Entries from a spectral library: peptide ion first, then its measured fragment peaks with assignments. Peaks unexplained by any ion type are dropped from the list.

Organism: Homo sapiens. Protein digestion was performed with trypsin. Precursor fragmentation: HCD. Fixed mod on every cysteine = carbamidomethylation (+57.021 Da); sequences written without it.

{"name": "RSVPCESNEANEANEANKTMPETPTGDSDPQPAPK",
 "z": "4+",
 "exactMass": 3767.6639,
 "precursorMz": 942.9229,
 "peaks": [[102.055, 46, "imm. E"], [129.102, 133, "y1-H2O"], [171.113, 65, "TP-CO internal"], [199.107, 211, "TP internal"], [226.118, 131, "PQ internal"], [226.154, 59, "y2-H2O"], [227.103, 376, "PE internal"], [244.092, 44, "NE internal"], [244.165, 403, "y2"], [300.156, 45, "TPT internal"], [310.140, 60, "PET-H2O internal"], [315.129, 57, "NEA internal"], [315.212, 180, "a3"], [328.150, 338, "PET internal"], [343.209, 636, "b3"], [371.156, 48, "PTGD internal"], [394.208, 60, "PQPA internal"], [412.256, 421, "y4"], [530.228, 180, "b9 2+"], [573.213, 195, "PTGDSD internal"], [596.279, 51, "y12-H2O 2+"], [600.293, 53, "b5"], [605.291, 397, "y12 2+"], [637.366, 1000, "y6"], [687.286, 163, "b12 2+"], [729.334, 153, "b6"], [768.868, 47, "y15 2+"], [816.358, 42, "b7"], [839.420, 146, "y8"], [930.399, 134, "b8"], [954.442, 68, "y9"], [1011.460, 195, "y10"], [1042.460, 59, "b19-H2O 2+"], [1042.944, 153, "b19-NH3 2+"], [1051.457, 195, "b19 2+"], [1059.442, 127, "b9"], [1107.964, 50, "b20-H2O 2+"], [1108.467, 148, "b20-NH3 2+"], [1112.503, 141, "y11"], [1116.971, 176, "b20 2+"], [1130.479, 149, "b10"], [1209.577, 436, "y12"], [1244.510, 70, "b11"], [1373.554, 128, "b12"]]}
Assignment confidence: confident